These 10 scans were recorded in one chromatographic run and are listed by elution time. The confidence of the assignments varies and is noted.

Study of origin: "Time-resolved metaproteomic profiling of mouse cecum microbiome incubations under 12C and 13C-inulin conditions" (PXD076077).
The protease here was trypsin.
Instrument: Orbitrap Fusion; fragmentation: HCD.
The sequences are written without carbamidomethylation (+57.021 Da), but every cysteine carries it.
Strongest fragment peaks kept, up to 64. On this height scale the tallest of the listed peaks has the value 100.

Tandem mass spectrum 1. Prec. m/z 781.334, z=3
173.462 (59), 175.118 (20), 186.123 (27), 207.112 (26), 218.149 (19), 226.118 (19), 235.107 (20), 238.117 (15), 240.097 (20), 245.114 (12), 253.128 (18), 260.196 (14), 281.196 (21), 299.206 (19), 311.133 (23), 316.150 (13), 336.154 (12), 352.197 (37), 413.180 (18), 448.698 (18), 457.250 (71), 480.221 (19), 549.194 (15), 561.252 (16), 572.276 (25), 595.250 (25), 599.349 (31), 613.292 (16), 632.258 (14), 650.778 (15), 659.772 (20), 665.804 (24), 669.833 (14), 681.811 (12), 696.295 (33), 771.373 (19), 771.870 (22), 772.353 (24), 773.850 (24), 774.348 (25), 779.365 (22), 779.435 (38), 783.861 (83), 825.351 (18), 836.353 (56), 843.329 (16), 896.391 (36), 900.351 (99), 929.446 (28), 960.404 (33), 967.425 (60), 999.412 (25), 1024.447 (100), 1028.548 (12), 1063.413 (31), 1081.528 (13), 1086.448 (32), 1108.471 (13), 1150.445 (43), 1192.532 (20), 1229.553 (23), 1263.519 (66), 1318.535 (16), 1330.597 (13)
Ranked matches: {"TLHPDNM(ox)AAGPASYGMTDTM(diox)GR": "50%", "TLHPDNM(ox)AAGPASYGM(diox)TDTMGR": "35%"}
These differ only in where the modification sits.
Labelled peaks (top candidate): 175.118: y1, 843.329: y7, 900.351: y8, 1063.413: y9, 1150.445: y10, 1318.535: y12, 659.772: y12^2+, 352.197: b3, 825.351: b7, 413.180: b7^2+, 896.391: b8, 448.698: b8^2+, 967.425: b9, 1024.447: b10, 561.252: b11^2+, 1192.532: b12, 240.097: y4-NH3^2+, 226.118: internal AGP

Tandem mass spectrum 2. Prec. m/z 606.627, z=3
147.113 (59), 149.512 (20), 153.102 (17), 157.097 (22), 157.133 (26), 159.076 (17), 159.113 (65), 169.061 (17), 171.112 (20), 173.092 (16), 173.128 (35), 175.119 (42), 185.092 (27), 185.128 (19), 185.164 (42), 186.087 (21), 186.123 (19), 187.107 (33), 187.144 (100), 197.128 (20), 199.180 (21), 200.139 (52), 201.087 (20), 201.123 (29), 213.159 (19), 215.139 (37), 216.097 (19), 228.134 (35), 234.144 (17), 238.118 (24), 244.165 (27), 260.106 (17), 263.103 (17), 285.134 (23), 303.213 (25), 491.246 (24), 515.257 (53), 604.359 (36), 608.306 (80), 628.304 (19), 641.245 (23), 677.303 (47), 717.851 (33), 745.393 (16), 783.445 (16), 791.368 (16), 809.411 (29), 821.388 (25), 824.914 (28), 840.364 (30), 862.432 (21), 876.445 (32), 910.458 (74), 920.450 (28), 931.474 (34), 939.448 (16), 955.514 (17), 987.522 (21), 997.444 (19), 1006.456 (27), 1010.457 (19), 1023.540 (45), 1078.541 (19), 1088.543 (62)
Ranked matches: {"PSAEGLGTVTNYHEGASK": "90%"}
Calculated monoisotopic mass: 1816.8592 Da
Labelled peaks: 147.113: y1, 234.144: y2, 491.246: y5, 628.304: y6, 791.368: y7, 1006.456: y9, 185.092: b2, 173.092: y4-NH3^2+, 238.118: b3-H2O, 157.097: a2, 228.134: a3

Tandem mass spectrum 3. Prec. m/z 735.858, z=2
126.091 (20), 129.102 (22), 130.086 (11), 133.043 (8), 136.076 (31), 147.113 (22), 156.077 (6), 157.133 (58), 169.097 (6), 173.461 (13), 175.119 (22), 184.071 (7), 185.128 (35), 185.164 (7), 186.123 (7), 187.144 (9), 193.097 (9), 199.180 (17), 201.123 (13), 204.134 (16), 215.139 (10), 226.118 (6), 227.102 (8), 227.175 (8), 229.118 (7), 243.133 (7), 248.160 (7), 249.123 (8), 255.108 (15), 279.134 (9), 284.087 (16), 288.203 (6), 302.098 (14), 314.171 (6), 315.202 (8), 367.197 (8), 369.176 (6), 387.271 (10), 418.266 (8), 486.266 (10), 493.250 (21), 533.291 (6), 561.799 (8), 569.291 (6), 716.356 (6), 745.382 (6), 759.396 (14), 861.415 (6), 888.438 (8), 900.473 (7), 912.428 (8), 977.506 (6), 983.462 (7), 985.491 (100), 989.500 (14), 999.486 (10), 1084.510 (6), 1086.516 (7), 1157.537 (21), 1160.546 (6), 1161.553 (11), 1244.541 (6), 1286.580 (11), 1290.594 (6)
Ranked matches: {"ALEGDPEQ(deam)QDVIR": "50%", "ALEGDPEQQ(deam)DVIR": "45%"}
These differ only in where the modification sits.
Labelled peaks (top candidate): 175.119: y1, 288.203: y2, 387.271: y3, 759.396: y6, 888.438: y7, 985.491: y8, 493.250: y8^2+, 1157.537: y10, 1286.580: y11, 185.128: b2, 314.171: b3, 157.133: a2, 284.087: internal EGD-H2O, 302.098: internal EGD

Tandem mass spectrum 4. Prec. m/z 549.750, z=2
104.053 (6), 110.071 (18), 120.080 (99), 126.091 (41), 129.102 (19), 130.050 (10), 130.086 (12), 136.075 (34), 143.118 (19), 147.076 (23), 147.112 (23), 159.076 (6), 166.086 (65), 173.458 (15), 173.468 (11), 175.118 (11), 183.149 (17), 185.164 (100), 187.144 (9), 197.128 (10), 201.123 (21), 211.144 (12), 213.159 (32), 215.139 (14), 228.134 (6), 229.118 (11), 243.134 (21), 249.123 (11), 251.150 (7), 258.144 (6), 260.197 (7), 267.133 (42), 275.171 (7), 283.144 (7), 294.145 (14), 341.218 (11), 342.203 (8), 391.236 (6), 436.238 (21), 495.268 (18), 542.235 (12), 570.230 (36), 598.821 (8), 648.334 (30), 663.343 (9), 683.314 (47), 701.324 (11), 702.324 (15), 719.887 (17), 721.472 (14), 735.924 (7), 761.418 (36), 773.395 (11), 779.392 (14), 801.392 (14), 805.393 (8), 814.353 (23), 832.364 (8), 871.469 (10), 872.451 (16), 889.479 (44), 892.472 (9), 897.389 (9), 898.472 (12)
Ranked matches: {"EGTYHIMTF": "60%"}
Labelled peaks: 166.086: y1, 267.133: y2, 701.324: b6, 832.364: b7, 249.123: y2-H2O, 570.230: b5-H2O, 683.314: b6-H2O, 814.353: b7-H2O, 159.076: a2, 104.053: immonium M, 110.071: immonium H, 120.080: immonium F, 136.075: immonium Y

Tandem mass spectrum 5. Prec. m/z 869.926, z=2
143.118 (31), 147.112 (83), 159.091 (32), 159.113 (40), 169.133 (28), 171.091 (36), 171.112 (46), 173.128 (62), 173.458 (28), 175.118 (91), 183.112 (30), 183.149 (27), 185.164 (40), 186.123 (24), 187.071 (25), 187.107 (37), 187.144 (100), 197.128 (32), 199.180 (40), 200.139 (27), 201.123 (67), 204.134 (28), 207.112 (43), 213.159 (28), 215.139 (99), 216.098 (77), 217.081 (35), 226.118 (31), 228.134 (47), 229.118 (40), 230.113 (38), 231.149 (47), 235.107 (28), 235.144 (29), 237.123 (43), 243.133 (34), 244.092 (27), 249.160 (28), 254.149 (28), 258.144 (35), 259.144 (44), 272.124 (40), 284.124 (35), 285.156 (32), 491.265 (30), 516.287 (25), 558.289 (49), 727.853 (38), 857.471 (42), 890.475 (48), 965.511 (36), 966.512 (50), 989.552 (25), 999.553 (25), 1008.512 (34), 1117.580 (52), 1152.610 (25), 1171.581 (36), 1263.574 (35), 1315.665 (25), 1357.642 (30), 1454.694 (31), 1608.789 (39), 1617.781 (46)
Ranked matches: {"LGNPGQ(deam)YDAFAINMVK": "85%"}
Calculated monoisotopic mass: 1737.8396 Da
Labelled peaks: 147.112: y1, 491.265: y4, 1008.512: y9, 1171.581: y10, 1357.642: y12, 1454.694: y13, 727.853: y13^2+, 171.112: b2, 285.156: b3, 143.118: a2

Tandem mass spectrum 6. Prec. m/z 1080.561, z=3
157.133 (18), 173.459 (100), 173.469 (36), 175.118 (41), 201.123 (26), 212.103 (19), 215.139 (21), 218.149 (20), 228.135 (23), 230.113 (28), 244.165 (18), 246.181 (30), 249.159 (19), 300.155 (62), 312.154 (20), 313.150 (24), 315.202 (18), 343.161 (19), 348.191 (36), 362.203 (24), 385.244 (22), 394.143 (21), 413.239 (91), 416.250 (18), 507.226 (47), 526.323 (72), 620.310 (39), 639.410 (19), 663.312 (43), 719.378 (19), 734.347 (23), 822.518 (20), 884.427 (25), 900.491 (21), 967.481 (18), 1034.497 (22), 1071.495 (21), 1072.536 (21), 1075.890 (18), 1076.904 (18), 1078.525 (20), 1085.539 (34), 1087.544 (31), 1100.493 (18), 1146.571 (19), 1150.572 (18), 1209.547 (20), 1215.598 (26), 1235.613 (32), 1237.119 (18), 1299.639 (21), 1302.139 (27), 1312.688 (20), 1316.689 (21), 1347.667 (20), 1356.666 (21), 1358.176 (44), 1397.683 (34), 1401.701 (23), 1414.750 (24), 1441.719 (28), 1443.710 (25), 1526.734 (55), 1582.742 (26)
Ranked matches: {"AIDLILENGKPGEVYNIGGHNEMANIDIVK selected as M+3": "45%", "AIDLILEN(deam)GKPGEVYNIGGHNEMANIDIVK selected as M+2": "40%"}
A deamidated peptide is hard to tell from a heavier isotope of the unmodified one.
Labelled peaks (top candidate): 246.181: y2, 1146.571: y10, 1397.683: y13, 1085.539: y20^2+, 1299.639: y24^2+, 300.155: b3, 413.239: b4, 526.323: b5, 639.410: b6, 1347.667: y25-NH3^2+, 157.133: a2, 385.244: a4, 228.135: internal IGG, 343.161: internal NID

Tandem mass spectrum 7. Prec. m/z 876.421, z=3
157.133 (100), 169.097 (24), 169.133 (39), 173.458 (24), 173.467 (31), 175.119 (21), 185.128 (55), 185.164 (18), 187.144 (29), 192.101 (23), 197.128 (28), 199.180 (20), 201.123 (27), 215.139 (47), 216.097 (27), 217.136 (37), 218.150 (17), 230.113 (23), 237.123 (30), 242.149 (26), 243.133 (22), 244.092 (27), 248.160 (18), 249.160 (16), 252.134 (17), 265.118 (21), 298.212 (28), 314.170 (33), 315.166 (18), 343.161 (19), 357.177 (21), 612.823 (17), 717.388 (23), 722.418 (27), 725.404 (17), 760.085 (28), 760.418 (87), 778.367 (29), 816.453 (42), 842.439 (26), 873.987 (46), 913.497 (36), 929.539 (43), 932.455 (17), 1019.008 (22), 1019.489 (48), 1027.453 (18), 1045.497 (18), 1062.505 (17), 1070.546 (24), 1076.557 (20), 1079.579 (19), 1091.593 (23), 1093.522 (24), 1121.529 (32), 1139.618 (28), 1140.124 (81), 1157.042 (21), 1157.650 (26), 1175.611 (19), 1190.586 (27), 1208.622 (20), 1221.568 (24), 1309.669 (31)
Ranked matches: {"VM(ox)DGAVLEAGDELTEGSVNPHDILK selected as M+2": "70%"}
Labelled peaks: 187.144: y3^2+, 722.418: y6, 1079.579: y10, 1208.622: y11, 1309.669: y12, 1019.008: y19^2+

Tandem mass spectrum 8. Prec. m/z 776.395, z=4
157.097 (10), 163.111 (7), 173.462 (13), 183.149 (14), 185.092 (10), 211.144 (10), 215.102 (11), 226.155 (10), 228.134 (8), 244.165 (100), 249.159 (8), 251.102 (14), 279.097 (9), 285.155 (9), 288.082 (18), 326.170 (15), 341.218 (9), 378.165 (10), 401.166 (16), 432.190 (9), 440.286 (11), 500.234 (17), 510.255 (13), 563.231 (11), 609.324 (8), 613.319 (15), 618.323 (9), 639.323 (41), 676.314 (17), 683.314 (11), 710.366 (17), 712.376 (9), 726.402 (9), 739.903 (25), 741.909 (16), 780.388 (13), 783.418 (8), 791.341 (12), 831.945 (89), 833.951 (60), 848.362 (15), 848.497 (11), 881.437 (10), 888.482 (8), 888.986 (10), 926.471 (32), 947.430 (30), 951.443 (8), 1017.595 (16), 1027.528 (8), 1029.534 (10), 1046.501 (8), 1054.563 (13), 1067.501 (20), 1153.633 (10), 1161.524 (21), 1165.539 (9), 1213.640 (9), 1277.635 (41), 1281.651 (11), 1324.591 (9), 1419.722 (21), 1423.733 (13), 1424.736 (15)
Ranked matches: {"GVQM(ox)MLDGVVDYLPSPLDVKPYVAHDPK selected as M+3": "90%", "GVQMM(ox)LDGVVDYLPSPLDVKPYVAHDPK selected as M+3": "5%"}
These differ only in where the modification sits.
Calculated monoisotopic mass: 3098.5457 Da
Labelled peaks (top candidate): 244.165: y2, 926.471: y8, 1054.563: y9, 1153.633: y10, 739.903: y13^2+, 783.418: y14^2+, 831.945: y15^2+, 888.482: y16^2+, 1027.528: y18^2+, 157.097: b2, 285.155: b3, 432.190: b4, 563.231: b5, 676.314: b6, 791.341: b7, 848.362: b8, 947.430: b9, 1046.501: b10, 1161.524: b11, 1324.591: b12, 226.155: y2-H2O, 183.149: internal LP-CO, 185.092: internal PS, 211.144: internal LP, 215.102: internal VD, 228.134: internal VQ, 251.102: internal DY-CO, 279.097: internal DY, 326.170: internal PLD, 378.165: internal VDY, 510.255: internal PSPLD, 609.324: internal PSPLDV, 683.314: internal PYVAHD, 888.986: y16^2+ 13C

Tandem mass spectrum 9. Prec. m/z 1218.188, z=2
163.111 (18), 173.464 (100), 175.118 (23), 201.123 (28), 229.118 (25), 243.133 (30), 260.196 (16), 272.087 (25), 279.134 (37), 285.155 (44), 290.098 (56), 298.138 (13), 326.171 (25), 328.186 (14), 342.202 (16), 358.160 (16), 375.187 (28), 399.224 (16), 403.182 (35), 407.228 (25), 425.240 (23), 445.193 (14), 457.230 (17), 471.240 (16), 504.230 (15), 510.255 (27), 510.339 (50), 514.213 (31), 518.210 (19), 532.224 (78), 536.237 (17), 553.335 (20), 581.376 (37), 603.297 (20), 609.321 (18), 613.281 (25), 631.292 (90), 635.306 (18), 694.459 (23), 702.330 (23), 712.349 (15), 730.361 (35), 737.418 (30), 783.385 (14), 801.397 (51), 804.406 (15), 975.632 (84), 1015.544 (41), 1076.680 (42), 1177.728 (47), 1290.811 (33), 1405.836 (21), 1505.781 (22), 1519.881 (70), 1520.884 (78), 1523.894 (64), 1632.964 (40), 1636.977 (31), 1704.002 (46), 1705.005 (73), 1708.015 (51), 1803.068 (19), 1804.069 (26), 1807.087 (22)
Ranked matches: {"SSDIEVVAINDLTTPALLAHLLK selected as M+2": "99%"}
Calculated monoisotopic mass: 2432.3526 Da
Labelled peaks: 260.196: y2, 510.339: y4, 581.376: y5, 694.459: y6, 975.632: y9, 1076.680: y10, 1177.728: y11, 1290.811: y12, 1405.836: y13, 1519.881: y14, 1632.964: y15, 1704.002: y16, 1803.068: y17, 290.098: b3, 403.182: b4, 532.224: b5, 631.292: b6, 730.361: b7, 801.397: b8, 272.087: b3-H2O, 514.213: b5-H2O, 613.281: b6-H2O, 712.349: b7-H2O, 783.385: b8-H2O, 375.187: a4, 504.230: a5, 603.297: a6, 201.123: internal DI-CO, 229.118: internal DI, 243.133: internal IE, 328.186: internal EVV, 342.202: internal IEV, 358.160: internal DIE, 399.224: internal EVVA, 445.193: internal SDIE, 457.230: internal DIEV, 1520.884: y14 13C, 1705.005: y16 13C, 1804.069: y17 13C

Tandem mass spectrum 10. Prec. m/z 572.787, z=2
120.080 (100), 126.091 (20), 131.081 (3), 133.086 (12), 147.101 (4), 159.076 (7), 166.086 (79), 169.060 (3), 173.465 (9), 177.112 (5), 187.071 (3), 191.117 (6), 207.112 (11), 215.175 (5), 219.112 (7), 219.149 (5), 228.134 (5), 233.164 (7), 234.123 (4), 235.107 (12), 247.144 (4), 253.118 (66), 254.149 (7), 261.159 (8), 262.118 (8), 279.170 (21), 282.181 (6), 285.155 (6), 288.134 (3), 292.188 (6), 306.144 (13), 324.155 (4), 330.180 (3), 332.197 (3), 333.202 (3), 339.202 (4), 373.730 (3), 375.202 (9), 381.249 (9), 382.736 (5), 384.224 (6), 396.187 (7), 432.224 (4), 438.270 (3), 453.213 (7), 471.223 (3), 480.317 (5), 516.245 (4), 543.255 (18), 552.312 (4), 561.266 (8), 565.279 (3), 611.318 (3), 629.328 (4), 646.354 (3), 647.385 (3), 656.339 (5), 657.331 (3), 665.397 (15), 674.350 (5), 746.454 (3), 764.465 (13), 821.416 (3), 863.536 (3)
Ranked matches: {"EGINFIFASF": "99%"}
Calculated monoisotopic mass: 1143.5601 Da
Labelled peaks: 166.086: y1, 253.118: y2, 324.155: y3, 471.223: y4, 187.071: b2, 561.266: b5, 674.350: b6, 821.416: b7, 235.107: y2-H2O, 306.144: y3-H2O, 453.213: y4-H2O, 169.060: b2-H2O, 396.187: b4-H2O, 543.255: b5-H2O, 656.339: b6-H2O, 159.076: a2, 646.354: a6, 191.117: internal FA-CO, 219.112: internal FA, 228.134: internal IN, 233.164: internal FI-CO, 234.123: internal NF-CO, 261.159: internal FI, 262.118: internal NF, 285.155: internal GIN, 332.197: internal IFA, 375.202: internal INF, 432.224: internal GINF, 120.080: immonium F